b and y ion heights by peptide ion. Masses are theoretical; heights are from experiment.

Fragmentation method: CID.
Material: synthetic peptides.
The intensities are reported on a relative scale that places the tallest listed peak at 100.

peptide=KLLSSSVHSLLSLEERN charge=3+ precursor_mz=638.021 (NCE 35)
x = 221.655; abundance = 1; annotation = b4++
x = 242.186; abundance = 4; annotation = b2
x = 274.127; abundance = 1; annotation = y4++
x = 289.162; abundance = 4; annotation = y2
x = 308.687; abundance = 1; annotation = b6++
x = 330.669; abundance = 1; annotation = y5++
x = 355.270; abundance = 4; annotation = b3
x = 358.221; abundance = 1; annotation = b7++
x = 374.185; abundance = 1; annotation = y6++
x = 418.204; abundance = 27; annotation = y3
x = 426.751; abundance = 24; annotation = b8++
x = 430.727; abundance = 2; annotation = y7++
x = 442.302; abundance = 3; annotation = b4
x = 470.267; abundance = 27; annotation = b9++
x = 487.269; abundance = 1; annotation = y8++
x = 526.809; abundance = 31; annotation = b10++
x = 529.334; abundance = 3; annotation = b5
x = 547.247; abundance = 38; annotation = y4
x = 583.351; abundance = 50; annotation = b11++
x = 599.315; abundance = 10; annotation = y10++
x = 616.366; abundance = 12; annotation = b6
x = 626.867; abundance = 44; annotation = b12++
x = 660.331; abundance = 27; annotation = y5
x = 683.409; abundance = 12; annotation = b13++
x = 692.365; abundance = 3; annotation = y12++
x = 715.435; abundance = 14; annotation = b7
x = 735.881; abundance = 3; annotation = y13++
x = 747.363; abundance = 100; annotation = y6
x = 779.397; abundance = 23; annotation = y14++
x = 812.451; abundance = 7; annotation = b15++
x = 835.939; abundance = 71; annotation = y15++
x = 852.494; abundance = 7; annotation = b8
x = 860.447; abundance = 43; annotation = y7
x = 890.502; abundance = 27; annotation = b16++
x = 892.481; abundance = 85; annotation = y16++
x = 939.526; abundance = 2; annotation = b9
x = 973.531; abundance = 12; annotation = y8
x = 1052.610; abundance = 2; annotation = b10
x = 1060.563; abundance = 16; annotation = y9
x = 1165.694; abundance = 1; annotation = b11
x = 1197.622; abundance = 2; annotation = y10
x = 1252.726; abundance = 1; annotation = b12
x = 1296.691; abundance = 1; annotation = y11
x = 1365.810; abundance = 1; annotation = b13
x = 1383.723; abundance = 1; annotation = y12
x = 1557.787; abundance = 1; annotation = y14

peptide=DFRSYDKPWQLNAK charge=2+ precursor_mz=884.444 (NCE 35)
x = 263.103; abundance = 1; annotation = b2
x = 332.193; abundance = 3; annotation = y3
x = 419.204; abundance = 2; annotation = b3
x = 445.277; abundance = 4; annotation = y4
x = 505.241; abundance = 1; annotation = b8++
x = 506.236; abundance = 1; annotation = b4
x = 550.298; abundance = 1; annotation = y9++
x = 573.336; abundance = 3; annotation = y5
x = 598.280; abundance = 2; annotation = b9++
x = 631.830; abundance = 1; annotation = y10++
x = 662.309; abundance = 1; annotation = b10++
x = 669.299; abundance = 15; annotation = b5
x = 675.346; abundance = 1; annotation = y11++
x = 718.852; abundance = 1; annotation = b11++
x = 753.397; abundance = 5; annotation = y12++
x = 759.415; abundance = 4; annotation = y6
x = 775.873; abundance = 2; annotation = b12++
x = 784.326; abundance = 63; annotation = b6
x = 811.392; abundance = 7; annotation = b13++
x = 826.931; abundance = 100; annotation = y13++
x = 856.468; abundance = 25; annotation = y7
x = 912.421; abundance = 16; annotation = b7
x = 984.562; abundance = 47; annotation = y8
x = 1009.474; abundance = 1; annotation = b8
x = 1099.589; abundance = 1; annotation = y9
x = 1195.553; abundance = 3; annotation = b9
x = 1262.653; abundance = 1; annotation = y10
x = 1323.612; abundance = 5; annotation = b10
x = 1349.685; abundance = 2; annotation = y11
x = 1436.696; abundance = 4; annotation = b11
x = 1505.786; abundance = 1; annotation = y12
x = 1550.739; abundance = 1; annotation = b12
x = 1621.776; abundance = 1; annotation = b13

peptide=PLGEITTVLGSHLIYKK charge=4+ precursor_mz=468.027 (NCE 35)
x = 138.108; abundance = 1; annotation = y2++
x = 147.113; abundance = 1; annotation = y1
x = 184.457; abundance = 1; annotation = y4+++
x = 211.144; abundance = 2; annotation = b2
x = 219.639; abundance = 1; annotation = y3++
x = 268.166; abundance = 1; annotation = b3
x = 275.208; abundance = 1; annotation = y2
x = 276.181; abundance = 1; annotation = y4++
x = 315.855; abundance = 1; annotation = y8+++
x = 332.723; abundance = 7; annotation = y5++
x = 353.550; abundance = 22; annotation = y9+++
x = 386.573; abundance = 24; annotation = y10+++
x = 397.208; abundance = 51; annotation = b4
x = 401.253; abundance = 6; annotation = y6++
x = 420.255; abundance = 32; annotation = y11+++
x = 438.271; abundance = 4; annotation = y3
x = 444.769; abundance = 5; annotation = y7++
x = 453.938; abundance = 8; annotation = y12+++
x = 473.279; abundance = 39; annotation = y8++
x = 491.633; abundance = 3; annotation = y13+++
x = 510.292; abundance = 14; annotation = b5
x = 529.821; abundance = 100; annotation = y9++
x = 534.647; abundance = 1; annotation = y14+++
x = 551.355; abundance = 4; annotation = y4
x = 553.654; abundance = 3; annotation = y15+++
x = 574.998; abundance = 1; annotation = b16+++
x = 579.356; abundance = 28; annotation = y10++
x = 591.349; abundance = 1; annotation = y16+++
x = 603.330; abundance = 1; annotation = b12++
x = 611.340; abundance = 10; annotation = b6
x = 629.880; abundance = 30; annotation = y11++
x = 659.872; abundance = 3; annotation = b13++
x = 664.439; abundance = 3; annotation = y5
x = 680.403; abundance = 4; annotation = y12++
x = 712.388; abundance = 13; annotation = b7
x = 716.414; abundance = 1; annotation = b14++
x = 736.945; abundance = 1; annotation = y13++
x = 797.946; abundance = 1; annotation = b15++
x = 801.467; abundance = 1; annotation = y14++
x = 801.498; abundance = 1; annotation = y6
x = 811.456; abundance = 24; annotation = b8
x = 829.977; abundance = 1; annotation = y15++
x = 886.519; abundance = 1; annotation = y16++
x = 888.530; abundance = 1; annotation = y7
x = 981.562; abundance = 1; annotation = b10
x = 1058.636; abundance = 1; annotation = y9

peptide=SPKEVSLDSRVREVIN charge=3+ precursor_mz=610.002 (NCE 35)
x = 185.092; abundance = 1; annotation = b2
x = 246.145; abundance = 1; annotation = y2
x = 271.153; abundance = 1; annotation = b5++
x = 313.187; abundance = 2; annotation = b3
x = 314.669; abundance = 1; annotation = b6++
x = 345.213; abundance = 1; annotation = y3
x = 365.216; abundance = 1; annotation = y6++
x = 371.211; abundance = 1; annotation = b7++
x = 442.230; abundance = 3; annotation = b4
x = 443.267; abundance = 1; annotation = y7++
x = 472.240; abundance = 1; annotation = b9++
x = 474.256; abundance = 1; annotation = y4
x = 486.783; abundance = 100; annotation = y8++
x = 541.298; abundance = 2; annotation = b5
x = 550.291; abundance = 2; annotation = b10++
x = 599.825; abundance = 3; annotation = b11++
x = 600.838; abundance = 4; annotation = y10++
x = 628.330; abundance = 2; annotation = b6
x = 630.357; abundance = 1; annotation = y5
x = 644.354; abundance = 7; annotation = y11++
x = 677.875; abundance = 1; annotation = b12++
x = 693.889; abundance = 11; annotation = y12++
x = 729.425; abundance = 1; annotation = y6
x = 741.414; abundance = 2; annotation = b7
x = 742.397; abundance = 3; annotation = b13++
x = 758.410; abundance = 18; annotation = y13++
x = 791.931; abundance = 1; annotation = b14++
x = 822.457; abundance = 17; annotation = y14++
x = 848.473; abundance = 3; annotation = b15++
x = 856.441; abundance = 24; annotation = b8
x = 870.984; abundance = 1; annotation = y15++
x = 885.526; abundance = 1; annotation = y7
x = 943.473; abundance = 1; annotation = b9
x = 972.559; abundance = 1; annotation = y8
x = 1087.585; abundance = 1; annotation = y9
x = 1198.643; abundance = 1; annotation = b11
x = 1200.670; abundance = 1; annotation = y10

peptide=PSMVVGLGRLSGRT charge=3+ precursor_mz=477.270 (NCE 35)
x = 167.098; abundance = 2; annotation = y3++
x = 185.092; abundance = 10; annotation = b2
x = 267.156; abundance = 1; annotation = y5++
x = 276.167; abundance = 1; annotation = y2
x = 316.133; abundance = 6; annotation = b3
x = 333.188; abundance = 1; annotation = y3
x = 345.206; abundance = 1; annotation = y6++
x = 373.717; abundance = 4; annotation = y7++
x = 415.201; abundance = 8; annotation = b4
x = 420.220; abundance = 2; annotation = y4
x = 430.259; abundance = 3; annotation = y8++
x = 449.252; abundance = 4; annotation = b9++
x = 458.770; abundance = 38; annotation = y9++
x = 505.794; abundance = 1; annotation = b10++
x = 508.304; abundance = 58; annotation = y10++
x = 514.269; abundance = 4; annotation = b5
x = 533.304; abundance = 1; annotation = y5
x = 549.310; abundance = 1; annotation = b11++
x = 557.838; abundance = 34; annotation = y11++
x = 571.291; abundance = 1; annotation = b6
x = 623.358; abundance = 60; annotation = y12++
x = 655.872; abundance = 3; annotation = b13++
x = 666.874; abundance = 100; annotation = y13++
x = 684.375; abundance = 1; annotation = b7
x = 741.396; abundance = 1; annotation = b8
x = 916.532; abundance = 1; annotation = y9

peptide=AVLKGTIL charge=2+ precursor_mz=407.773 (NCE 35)
x = 132.102; abundance = 21; annotation = y1
x = 171.113; abundance = 28; annotation = b2
x = 206.650; abundance = 1; annotation = b4++
x = 245.186; abundance = 4; annotation = y2
x = 284.197; abundance = 5; annotation = b3
x = 322.721; abundance = 2; annotation = y6++
x = 342.226; abundance = 3; annotation = b7++
x = 346.234; abundance = 1; annotation = y3
x = 372.255; abundance = 2; annotation = y7++
x = 412.292; abundance = 1; annotation = b4
x = 469.313; abundance = 1; annotation = b5
x = 531.350; abundance = 10; annotation = y5
x = 570.361; abundance = 6; annotation = b6
x = 644.434; abundance = 100; annotation = y6
x = 683.445; abundance = 85; annotation = b7
x = 743.503; abundance = 1; annotation = y7

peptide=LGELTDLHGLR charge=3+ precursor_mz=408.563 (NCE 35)
x = 171.113; abundance = 11; annotation = b2
x = 173.116; abundance = 1; annotation = y3++
x = 175.119; abundance = 1; annotation = y1
x = 241.645; abundance = 4; annotation = y4++
x = 288.203; abundance = 1; annotation = y2
x = 298.187; abundance = 32; annotation = y5++
x = 300.155; abundance = 8; annotation = b3
x = 345.224; abundance = 6; annotation = y3
x = 355.701; abundance = 4; annotation = y6++
x = 406.225; abundance = 1; annotation = y7++
x = 413.239; abundance = 1; annotation = b4
x = 440.232; abundance = 1; annotation = b8++
x = 462.767; abundance = 24; annotation = y8++
x = 482.283; abundance = 3; annotation = y4
x = 514.287; abundance = 1; annotation = b5
x = 525.285; abundance = 1; annotation = b10++
x = 527.288; abundance = 57; annotation = y9++
x = 555.799; abundance = 100; annotation = y10++
x = 595.367; abundance = 2; annotation = y5
x = 629.314; abundance = 7; annotation = b6
x = 710.394; abundance = 1; annotation = y6
x = 742.398; abundance = 1; annotation = b7
x = 811.442; abundance = 1; annotation = y7
x = 879.457; abundance = 1; annotation = b8
x = 924.526; abundance = 1; annotation = y8
x = 936.479; abundance = 1; annotation = b9